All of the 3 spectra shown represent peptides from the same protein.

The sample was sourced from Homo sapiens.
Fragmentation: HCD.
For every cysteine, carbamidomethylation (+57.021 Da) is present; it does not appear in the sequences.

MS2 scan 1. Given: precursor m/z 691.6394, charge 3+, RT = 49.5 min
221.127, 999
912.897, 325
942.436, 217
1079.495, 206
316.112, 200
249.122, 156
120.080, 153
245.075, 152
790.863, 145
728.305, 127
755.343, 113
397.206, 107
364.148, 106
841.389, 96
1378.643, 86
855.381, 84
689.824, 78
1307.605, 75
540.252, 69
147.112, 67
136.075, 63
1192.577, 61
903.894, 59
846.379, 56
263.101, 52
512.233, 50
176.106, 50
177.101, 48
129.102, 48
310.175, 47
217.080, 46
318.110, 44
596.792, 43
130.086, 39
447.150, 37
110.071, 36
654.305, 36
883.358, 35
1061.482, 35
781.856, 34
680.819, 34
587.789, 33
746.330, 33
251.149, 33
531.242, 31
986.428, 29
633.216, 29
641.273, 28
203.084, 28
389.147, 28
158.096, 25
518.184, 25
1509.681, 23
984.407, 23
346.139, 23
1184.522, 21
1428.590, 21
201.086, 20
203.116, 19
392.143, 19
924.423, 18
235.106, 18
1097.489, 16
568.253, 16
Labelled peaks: 147.112 (y1); 310.175 (y2); 397.206 (y3); 512.233 (y4); 641.273 (y5); 728.305 (y6); 841.389 (y7); 942.436 (y8); 1079.495 (y9); 540.252 (y9++); 1192.577 (y10); 596.792 (y10++); 1307.605 (y11); 654.305 (y11++); 1378.643 (y12); 689.824 (y12++); 1509.681 (y13); 755.343 (y13++); 790.863 (y14++); 855.381 (y15++); 912.897 (y16++); 986.428 (y17++); 249.122 (b2); 364.148 (b3); 129.102 (y1-H2O); 130.086 (y1-NH3); 924.423 (y8-H2O); 1061.482 (y9-H2O); 531.242 (y9-H2O++); 587.789 (y10-H2O++); 680.819 (y12-H2O++); 781.856 (y14-H2O++); 846.379 (y15-H2O++); 903.894 (y16-H2O++); 346.139 (b3-H2O); 221.127 (a2); 201.086 (internal EA); 203.084 (internal AM); 217.080 (internal SE); 235.106 (internal FD-CO); 245.075 (internal DE); 251.149 (internal LH); 263.101 (internal FD); 316.112 (internal DEA); 318.110 (internal MAD); 389.147 (internal AMAD); 392.143 (internal FDE); 447.150 (internal DEAM); 110.071 (imm(H)); 120.080 (imm(F)); 136.075 (imm(Y))
Top hit: TFDEAMADLHTLSEDSYK
Estimated confidence: very high
Competing matches: none found

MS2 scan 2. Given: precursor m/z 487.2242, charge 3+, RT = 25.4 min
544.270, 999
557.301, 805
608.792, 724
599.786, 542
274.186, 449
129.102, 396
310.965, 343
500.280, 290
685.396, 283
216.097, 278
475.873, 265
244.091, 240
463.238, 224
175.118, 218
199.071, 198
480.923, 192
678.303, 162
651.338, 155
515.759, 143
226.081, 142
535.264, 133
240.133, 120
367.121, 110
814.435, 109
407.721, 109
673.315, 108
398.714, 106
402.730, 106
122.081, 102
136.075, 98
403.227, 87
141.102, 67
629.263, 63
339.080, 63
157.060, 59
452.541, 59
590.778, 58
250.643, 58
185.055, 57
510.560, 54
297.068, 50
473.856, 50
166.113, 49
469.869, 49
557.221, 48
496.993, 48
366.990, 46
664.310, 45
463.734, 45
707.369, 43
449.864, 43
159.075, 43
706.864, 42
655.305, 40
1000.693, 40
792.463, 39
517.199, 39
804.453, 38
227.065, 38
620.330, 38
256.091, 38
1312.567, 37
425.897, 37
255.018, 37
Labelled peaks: 175.118 (y1); 274.186 (y2); 403.227 (y3); 500.280 (y4); 250.643 (y4++); 557.301 (y5); 685.396 (y6); 814.435 (y7); 407.721 (y7++); 515.759 (y9++); 544.270 (y10++); 608.792 (y11++); 673.315 (y12++); 244.091 (b2); 398.714 (y7-H2O++); 463.238 (y8-H2O++); 463.734 (y8-NH3++); 535.264 (y10-H2O++); 599.786 (y11-H2O++); 664.310 (y12-H2O++); 226.081 (b2-H2O); 227.065 (b2-NH3); 216.097 (a2)
Top hit: NEEGSEEKGPEVR
Estimated confidence: very high
Competing matches: none found

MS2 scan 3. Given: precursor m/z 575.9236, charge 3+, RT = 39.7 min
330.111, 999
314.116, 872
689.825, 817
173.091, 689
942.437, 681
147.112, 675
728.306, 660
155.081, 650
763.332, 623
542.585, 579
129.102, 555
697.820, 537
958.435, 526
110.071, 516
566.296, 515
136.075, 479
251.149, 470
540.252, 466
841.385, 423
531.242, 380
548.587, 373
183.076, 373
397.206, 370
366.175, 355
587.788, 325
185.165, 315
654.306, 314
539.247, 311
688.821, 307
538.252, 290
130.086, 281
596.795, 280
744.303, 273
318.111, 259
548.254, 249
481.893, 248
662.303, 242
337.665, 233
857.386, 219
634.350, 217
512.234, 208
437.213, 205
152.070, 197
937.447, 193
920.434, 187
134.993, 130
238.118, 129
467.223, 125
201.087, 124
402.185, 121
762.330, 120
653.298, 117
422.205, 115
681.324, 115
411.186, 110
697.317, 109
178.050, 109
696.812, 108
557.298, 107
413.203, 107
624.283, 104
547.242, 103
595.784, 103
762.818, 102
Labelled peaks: 147.112 (y1); 397.206 (y3); 512.234 (y4); 728.306 (y6); 841.385 (y7); 942.437 (y8); 540.252 (y9++); 596.795 (y10++); 654.306 (y11++); 689.825 (y12++); 201.087 (b2); 129.102 (y1-H2O); 130.086 (y1-NH3); 531.242 (y9-H2O++); 587.788 (y10-H2O++); 183.076 (b2-H2O); 330.111 (b3-H2O); 173.091 (a2); 251.149 (internal LH); 366.175 (internal DLH); 437.213 (internal ADLH); 467.223 (internal DLHT); 110.071 (imm(H)); 136.075 (imm(Y))
Top hit: EAM(+15.99)ADLHTLSEDSYK
Estimated confidence: very high
Competing matches: none found

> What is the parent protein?
14-3-3 protein sigma (SFN, P31947).

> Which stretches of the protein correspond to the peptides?
NEEGSEEKGPEVR (70-82), TFDEAMADLHTLSEDSYK (197-214), EAMADLHTLSEDSYK (200-214).

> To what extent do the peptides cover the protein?
12% of the protein: 31 of 248 residues.